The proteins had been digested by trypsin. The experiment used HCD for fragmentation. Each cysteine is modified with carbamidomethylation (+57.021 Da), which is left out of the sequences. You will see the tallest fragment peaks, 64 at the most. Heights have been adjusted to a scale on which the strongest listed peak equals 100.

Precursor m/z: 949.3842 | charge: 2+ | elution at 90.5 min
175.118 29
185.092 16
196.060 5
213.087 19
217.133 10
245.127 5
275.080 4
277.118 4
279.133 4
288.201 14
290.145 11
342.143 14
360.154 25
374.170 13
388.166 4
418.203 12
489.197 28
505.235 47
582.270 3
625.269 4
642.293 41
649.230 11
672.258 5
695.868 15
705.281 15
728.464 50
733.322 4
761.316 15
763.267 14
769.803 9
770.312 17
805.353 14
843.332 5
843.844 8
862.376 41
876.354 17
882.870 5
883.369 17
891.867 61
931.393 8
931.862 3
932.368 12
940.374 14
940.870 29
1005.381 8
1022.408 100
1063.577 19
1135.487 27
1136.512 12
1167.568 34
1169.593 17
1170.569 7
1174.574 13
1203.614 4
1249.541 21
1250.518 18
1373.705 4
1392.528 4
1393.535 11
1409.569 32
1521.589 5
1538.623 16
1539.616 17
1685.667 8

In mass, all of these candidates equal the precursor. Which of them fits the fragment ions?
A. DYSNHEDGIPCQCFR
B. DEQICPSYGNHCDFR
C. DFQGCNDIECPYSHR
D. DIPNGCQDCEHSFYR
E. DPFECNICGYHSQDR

DPFECNICGYHSQDR (E).

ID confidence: 99%
Ion assignments: 175.118 (y1) | 290.145 (y2) | 418.203 (y3) | 505.235 (y4) | 642.293 (y5) | 805.353 (y6) | 862.376 (y7) | 1022.408 (y8) | 1135.487 (y9) | 1249.541 (y10) | 625.269 (y10^2+) | 1409.569 (y11) | 705.281 (y11^2+) | 1538.623 (y12) | 769.803 (y12^2+) | 1685.667 (y13) | 843.332 (y13^2+) | 891.867 (y14^2+) | 213.087 (b2) | 360.154 (b3) | 489.197 (b4) | 649.230 (b5) | 763.267 (b6) | 876.354 (b7) | 1393.535 (b11) | 1005.381 (y8-NH3) | 1392.528 (y11-NH3) | 1521.589 (y12-NH3) | 882.870 (y14-H2O^2+) | 342.143 (b3-H2O) | 185.092 (a2) | 940.374 (p-H2O^2+) | 940.870 (p-NH3^2+) | 217.133 (internal PF-CO) | 245.127 (internal PF) | 275.080 (internal CN) | 277.118 (internal FE) | 374.170 (internal PFE) | 388.166 (internal CNI) | 1539.616 (y12 iso1)